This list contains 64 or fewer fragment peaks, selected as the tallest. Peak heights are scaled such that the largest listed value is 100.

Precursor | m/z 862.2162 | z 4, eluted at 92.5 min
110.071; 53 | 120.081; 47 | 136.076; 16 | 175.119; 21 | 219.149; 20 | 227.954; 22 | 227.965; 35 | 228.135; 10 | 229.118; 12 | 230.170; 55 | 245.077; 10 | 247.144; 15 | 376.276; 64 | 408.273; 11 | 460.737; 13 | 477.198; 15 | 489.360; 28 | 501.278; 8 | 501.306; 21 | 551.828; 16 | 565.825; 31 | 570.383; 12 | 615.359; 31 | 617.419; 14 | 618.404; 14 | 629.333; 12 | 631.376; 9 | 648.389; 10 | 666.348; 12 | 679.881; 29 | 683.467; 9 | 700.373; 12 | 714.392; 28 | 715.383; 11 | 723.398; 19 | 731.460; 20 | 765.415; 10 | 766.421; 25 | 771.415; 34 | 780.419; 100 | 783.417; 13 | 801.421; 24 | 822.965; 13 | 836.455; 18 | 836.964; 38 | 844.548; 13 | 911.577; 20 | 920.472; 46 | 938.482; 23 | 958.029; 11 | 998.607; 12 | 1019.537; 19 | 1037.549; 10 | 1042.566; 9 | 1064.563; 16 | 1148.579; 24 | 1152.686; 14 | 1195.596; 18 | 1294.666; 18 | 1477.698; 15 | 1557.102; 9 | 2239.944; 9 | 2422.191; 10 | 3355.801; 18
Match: (+229.16)-K(+229.16)LDADEVESNLLENLDEDTLNQIK(+229.16)
Estimated confidence: almost certain, 99%
PTMs: a TMT 6/10/11-plex tag on the N-terminus, a TMT 6/10/11-plex tag on K1 and a TMT 6/10/11-plex tag on K24; Elemental formula: C140[13C]12H252N33[15N]3O53; Calculated monoisotopic mass: 3444.8444 Da; Intensity explained: 42%; Bonds covered: 14 of 23; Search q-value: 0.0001; Source protein: Borealin (borr, Q9VLD6); Protein positions: 273-296; Protein's organism: Drosophila melanogaster
Peak assignments:
110.071; 53 <?> | 120.081; 47 <?> | 136.076; 16 <?> | 175.119; 21 <?> | 219.149; 20 <?> | 227.954; 22 <?> | 227.965; 35 <?> | 228.135; 10 <?> | 229.118; 12 <?> | 230.170; 55 <whole tag> | 245.077; 10 <?> | 247.144; 15 <?> | 376.276; 64 <y1> | 408.273; 11 <b3^2+> | 460.737; 13 <?> | 477.198; 15 <?> | 489.360; 28 <y2> | 501.278; 8 <?> | 501.306; 21 <b5^2+> | 551.828; 16 <?> | 565.825; 31 <b6^2+> | 570.383; 12 <?> | 615.359; 31 <b7^2+> | 617.419; 14 <y3> | 618.404; 14 <?> | 629.333; 12 <?> | 631.376; 9 <?> | 648.389; 10 <?> | 666.348; 12 <?> | 679.881; 29 <b8^2+> | 683.467; 9 <?> | 700.373; 12 <?> | 714.392; 28 <b9-H2O^2+> | 715.383; 11 <?> | 723.398; 19 <b9^2+> | 731.460; 20 <y4> | 765.415; 10 <?> | 766.421; 25 <y11^2+> | 771.415; 34 <b10-H2O^2+> | 780.419; 100 <b10^2+> | 783.417; 13 <?> | 801.421; 24 <?> | 822.965; 13 <?> | 836.455; 18 <?> | 836.964; 38 <b11^2+> | 844.548; 13 <y5> | 911.577; 20 <?> | 920.472; 46 <?> | 938.482; 23 <?> | 958.029; 11 <b13^2+> | 998.607; 12 <?> | 1019.537; 19 <?> | 1037.549; 10 <?> | 1042.566; 9 <?> | 1064.563; 16 <?> | 1148.579; 24 <?> | 1152.686; 14 <?> | 1195.596; 18 <?> | 1294.666; 18 <?> | 1477.698; 15 <?> | 1557.102; 9 <?> | 2239.944; 9 <?> | 2422.191; 10 <?> | 3355.801; 18 <?>

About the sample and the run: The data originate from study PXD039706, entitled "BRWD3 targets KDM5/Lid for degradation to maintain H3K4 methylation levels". This sample is of Drosophila melanogaster origin. Sample conditions: material: embryos; time: 18-24 h after egg laying; extract: anti-HA immunoprecipitation; mixed conditions: BRWD3-HA IP and Oregon-R control IP, 3 replicates each. Protein cleavage by trypsin. Acquisition: HCD on Orbitrap Fusion.